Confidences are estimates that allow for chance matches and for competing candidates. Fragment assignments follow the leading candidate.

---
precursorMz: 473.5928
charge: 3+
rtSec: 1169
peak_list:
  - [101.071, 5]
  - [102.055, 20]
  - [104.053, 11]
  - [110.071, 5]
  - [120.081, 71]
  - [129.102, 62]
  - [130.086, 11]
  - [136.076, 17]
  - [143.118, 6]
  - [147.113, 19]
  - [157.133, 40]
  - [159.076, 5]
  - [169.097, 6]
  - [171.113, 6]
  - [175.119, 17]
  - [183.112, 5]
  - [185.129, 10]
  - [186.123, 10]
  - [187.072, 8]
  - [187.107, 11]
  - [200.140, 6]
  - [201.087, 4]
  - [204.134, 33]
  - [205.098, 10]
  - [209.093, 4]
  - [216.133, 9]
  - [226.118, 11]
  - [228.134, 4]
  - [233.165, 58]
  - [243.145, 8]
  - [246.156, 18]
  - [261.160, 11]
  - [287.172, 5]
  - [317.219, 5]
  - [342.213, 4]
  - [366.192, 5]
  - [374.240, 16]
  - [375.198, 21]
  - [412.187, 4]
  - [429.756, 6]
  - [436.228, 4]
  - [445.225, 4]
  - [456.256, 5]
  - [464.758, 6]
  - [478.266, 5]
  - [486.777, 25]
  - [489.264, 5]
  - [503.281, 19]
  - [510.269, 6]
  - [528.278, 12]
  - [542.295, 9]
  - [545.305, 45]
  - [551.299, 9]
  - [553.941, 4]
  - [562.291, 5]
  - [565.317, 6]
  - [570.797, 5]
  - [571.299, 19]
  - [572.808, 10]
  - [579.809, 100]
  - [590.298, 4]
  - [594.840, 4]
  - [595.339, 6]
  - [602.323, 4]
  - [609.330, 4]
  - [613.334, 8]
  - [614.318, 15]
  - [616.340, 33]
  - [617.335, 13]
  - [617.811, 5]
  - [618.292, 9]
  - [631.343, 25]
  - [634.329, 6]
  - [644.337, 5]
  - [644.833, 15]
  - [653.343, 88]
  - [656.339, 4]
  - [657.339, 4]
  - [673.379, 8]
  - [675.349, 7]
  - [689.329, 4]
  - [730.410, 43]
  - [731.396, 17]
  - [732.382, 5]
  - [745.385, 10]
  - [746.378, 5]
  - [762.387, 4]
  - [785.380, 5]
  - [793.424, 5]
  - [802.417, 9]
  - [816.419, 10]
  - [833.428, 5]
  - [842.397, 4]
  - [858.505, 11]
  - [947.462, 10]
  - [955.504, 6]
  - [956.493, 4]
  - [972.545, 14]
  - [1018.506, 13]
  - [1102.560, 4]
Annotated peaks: 579.809 [y11²⁺], 653.343 [y12²⁺], 120.081 [immonium F], 129.102 [y1-H2O], 233.165 [a2], 730.410 [y7], 204.134 [y2], 486.777 [y9²⁺], 631.343 [y6], 102.055 [immonium E], 571.299 [y11-NH3²⁺], 147.113 [y1], 503.281 [y5], 374.240 [y4], 614.318 [y6-NH3], 644.833 [y12-NH3²⁺], 972.545 [y9], 130.086 [y1-NH3], 858.505 [y8], 261.160 [b2], 187.107 [y2-NH3], 205.098 [int FG], 186.123 [y2-H2O], 551.299 [y10²⁺], 542.295 [y10-H2O²⁺], 243.145 [int NK], 187.072 [int GE], 613.334 [y6-H2O], 200.140 [int VQ-CO], 143.118 [int GL-CO], 429.756 [y8²⁺], 171.113 [int GL], 317.219 [y3], 159.076 [int GE-CO], 478.266 [y9-NH3²⁺], 101.071 [immonium Q], 644.337 [y12-H2O²⁺], 1102.560 [b10], 342.213 [int NKV], 228.134 [int VQ]
Rank 1: IFGENKVQEGLGK [99%]
Mods: none
Elemental formula: C63H103N17O20
Cleavages seen: 12 of 12
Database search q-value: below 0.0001
Source protein: Pyridoxal phosphate homeostasis protein (Amuc_1763, B2UMM5)
Species: Akkermansia muciniphila
Precursor neutral mass: 1417.757 Da
Likely interfering peptide: AISKAMAEAGLEAR, charge 3, m/z 473.25; its peaks: 175.119 [y1], 185.129 [b2], 246.156 [y2], 375.198 [y3], 545.305 [y5], 616.340 [y6], 745.385 [y7], 802.417 [b8], 816.419 [y8], 947.462 [y9]

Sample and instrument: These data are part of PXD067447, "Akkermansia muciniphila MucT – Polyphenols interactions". Species: Akkermansia muciniphila ATCC BAA-835. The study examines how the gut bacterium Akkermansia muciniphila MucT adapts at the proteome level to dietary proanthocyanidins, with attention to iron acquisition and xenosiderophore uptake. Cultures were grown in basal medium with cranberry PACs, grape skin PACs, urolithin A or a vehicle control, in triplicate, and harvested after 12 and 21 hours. Sample conditions: strain: MucT (ATCC BAA-835); material: cells; medium: basal medium; treatment: vehicle control; time: 21 h. Proteolysis was carried out with trypsin. The instrument was Orbitrap Exploris 480, and the fragmentation method was HCD.